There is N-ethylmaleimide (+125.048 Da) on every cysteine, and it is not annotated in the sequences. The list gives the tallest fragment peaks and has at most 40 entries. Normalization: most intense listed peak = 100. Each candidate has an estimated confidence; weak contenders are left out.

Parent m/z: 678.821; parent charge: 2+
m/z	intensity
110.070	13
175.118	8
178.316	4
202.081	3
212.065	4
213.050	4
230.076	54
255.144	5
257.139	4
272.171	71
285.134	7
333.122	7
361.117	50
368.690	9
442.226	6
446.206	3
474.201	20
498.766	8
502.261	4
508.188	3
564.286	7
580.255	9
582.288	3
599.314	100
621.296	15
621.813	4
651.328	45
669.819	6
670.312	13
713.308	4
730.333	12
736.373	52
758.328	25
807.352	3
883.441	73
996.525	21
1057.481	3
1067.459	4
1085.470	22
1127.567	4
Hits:
* DNMIFHPTEPR | 99%
Elemental formula: C59H89N17O18S | Calculated monoisotopic mass: 1355.6292 Da | Precursor neutral mass: 1355.627 Da | Termini: one end was not made by the enzyme | Order not shown by the fragments: D1-N2, T8-E9
Explained peaks:
110.070	immonium H
175.118	y1
202.081	a2
212.065	b2-H2O
213.050	b2-NH3
230.076	b2
255.144	y2-NH3
257.139	internal FH-CO
272.171	y2
285.134	internal FH
333.122	a3
361.117	b3
368.690	y6^2
442.226	y7^2
446.206	a4
474.201	b4
498.766	y8^2
502.261	y4
564.286	y9^2
582.288	y5-NH3
599.314	y5
669.819	p-H2O^2
670.312	p-NH3^2
730.333	a6
736.373	y6
758.328	b6
883.441	y7
996.525	y8
1057.481	a9
1067.459	b9-H2O
1085.470	b9
1127.567	y9

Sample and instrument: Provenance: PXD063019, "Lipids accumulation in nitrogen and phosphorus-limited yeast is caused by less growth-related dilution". The study's record names Yarrowia lipolytica and Rhodotorula toruloides. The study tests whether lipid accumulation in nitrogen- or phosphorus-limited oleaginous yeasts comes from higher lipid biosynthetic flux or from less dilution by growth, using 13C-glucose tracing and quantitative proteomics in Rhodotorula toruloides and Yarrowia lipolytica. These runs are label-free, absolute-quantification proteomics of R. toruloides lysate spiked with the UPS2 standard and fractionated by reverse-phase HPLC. Experimental condition: strain: IFO0880; material: cells; method: label-free data-dependent acquisition, Orbitrap Fusion Lumos. Proteins were digested with trypsin. The spectra were recorded with HCD fragmentation.